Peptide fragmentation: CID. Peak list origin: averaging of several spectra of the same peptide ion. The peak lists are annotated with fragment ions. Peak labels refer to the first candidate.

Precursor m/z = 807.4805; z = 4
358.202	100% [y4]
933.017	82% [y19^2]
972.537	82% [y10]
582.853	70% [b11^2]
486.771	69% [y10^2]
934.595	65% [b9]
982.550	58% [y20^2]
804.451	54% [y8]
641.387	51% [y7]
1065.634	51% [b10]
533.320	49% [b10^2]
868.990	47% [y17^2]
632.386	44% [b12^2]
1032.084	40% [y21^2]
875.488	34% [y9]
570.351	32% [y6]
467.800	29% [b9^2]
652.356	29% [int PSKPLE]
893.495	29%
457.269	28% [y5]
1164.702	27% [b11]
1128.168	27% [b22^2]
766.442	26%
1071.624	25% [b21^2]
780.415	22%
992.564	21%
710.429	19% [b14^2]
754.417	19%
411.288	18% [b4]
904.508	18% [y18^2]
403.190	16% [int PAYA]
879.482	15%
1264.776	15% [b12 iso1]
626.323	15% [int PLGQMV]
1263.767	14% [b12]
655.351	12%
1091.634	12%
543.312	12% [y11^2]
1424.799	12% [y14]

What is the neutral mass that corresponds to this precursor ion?
Using (m/z − 1.00728) × 4, the mass is 3225.893 Da.

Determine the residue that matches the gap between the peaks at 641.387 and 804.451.
The peaks are 163.064 apart, matching tyrosine (Y) with residue mass 163.063.

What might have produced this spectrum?
  LALLKPLGQMVVVGAPSKPLELPAYAIVPGGK (prob. 99%)

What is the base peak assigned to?
m/z: 358.202 | Ion: y4 | Description: the last 4 residues (PGGK), charge 1+

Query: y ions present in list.
y4, y5, y6, y7, y8, y9, y10, y11, y14, y17, y18, y19, y20 and y21.

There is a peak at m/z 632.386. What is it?
m/z 632.386 is labelled b12^2, which refers to the first 12 residues (LALLKPLGQMVV), charge 2+.